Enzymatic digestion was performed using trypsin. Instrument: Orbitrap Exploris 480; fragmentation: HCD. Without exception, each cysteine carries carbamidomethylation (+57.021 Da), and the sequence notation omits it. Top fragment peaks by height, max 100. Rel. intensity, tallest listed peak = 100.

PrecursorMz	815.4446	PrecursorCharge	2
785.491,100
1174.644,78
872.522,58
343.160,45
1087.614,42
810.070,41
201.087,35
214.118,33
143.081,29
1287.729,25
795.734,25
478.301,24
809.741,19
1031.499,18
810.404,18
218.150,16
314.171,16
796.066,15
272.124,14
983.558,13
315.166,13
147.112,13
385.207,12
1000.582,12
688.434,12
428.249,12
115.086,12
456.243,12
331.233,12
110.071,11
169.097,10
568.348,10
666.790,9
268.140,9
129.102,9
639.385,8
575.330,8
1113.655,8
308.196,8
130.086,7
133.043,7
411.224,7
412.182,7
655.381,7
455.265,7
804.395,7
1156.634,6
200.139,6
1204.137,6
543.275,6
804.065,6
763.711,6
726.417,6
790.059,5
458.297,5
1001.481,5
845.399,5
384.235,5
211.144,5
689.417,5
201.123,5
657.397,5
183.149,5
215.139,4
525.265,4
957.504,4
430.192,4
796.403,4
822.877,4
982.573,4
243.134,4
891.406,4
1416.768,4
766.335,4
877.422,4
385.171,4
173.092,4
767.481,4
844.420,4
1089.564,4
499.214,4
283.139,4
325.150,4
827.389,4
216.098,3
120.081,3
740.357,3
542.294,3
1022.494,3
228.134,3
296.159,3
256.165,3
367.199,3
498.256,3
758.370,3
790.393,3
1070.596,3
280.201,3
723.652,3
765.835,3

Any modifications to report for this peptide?
The answer is no.

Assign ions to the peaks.
147.112 [y1 +K], 218.150 [y2 +A], 331.233 [y3 +L], 478.301 [y4 +F], 688.434 [y6 +PI], 785.491 [y7 +P], 872.522 [y8 +S], 1000.582 [y9 +Q], 1087.614 [y10 +S], 1174.644 [y11 +S], 1287.729 [y12 +L], 1416.768 [y13 +E], 143.081 [b2 +AA], 214.118 [b3 +A], 343.160 [b4 +E], 456.243 [b5 +L], 543.275 [b6 +S], 758.370 [b8 +SQ], 845.399 [b9 +S], 129.102 [y1-H2O], 130.086 [y1-NH3], 200.139 [y2-H2O], 201.123 [y2-NH3], 428.249 [y8-NH3^2], 982.573 [y9-H2O], 983.558 [y9-NH3], 1156.634 [y11-H2O], 325.150 [b4-H2O], 525.265 [b6-H2O], 740.357 [b8-H2O], 827.389 [b9-H2O], 115.086 [a2], 315.166 [a4], 173.092 [internal AE-CO], 183.149 [internal PI-CO], 201.087 [internal AE], 211.144 [internal PI], 215.139 [internal EL-CO], 216.098 [internal SQ], 243.134 [internal EL], 272.124 [internal AAE], 296.159 [internal AEL-H2O], 308.196 [internal PPI], 314.171 [internal AEL], 385.207 [internal AAEL], 455.265 [internal PPIF], 568.348 [internal PPIFL], 639.385 [internal PPIFLA], 120.081 [imm(F)]

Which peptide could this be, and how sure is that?
AAAELSSQSPPIFLAK
Probability: 99%
Not ruled out: n/a

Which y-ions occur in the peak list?
y1, y2, y3, y4, y6, y7, y8, y9, y10, y11, y12 and y13.

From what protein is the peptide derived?
Protein disulfide-isomerase (DARMORV10_C06P51610.1, A0A816QXG9, Brassica napus), residues 72 to 87 (not unique: other genes encoding it, 2).

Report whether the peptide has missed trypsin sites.
Zero.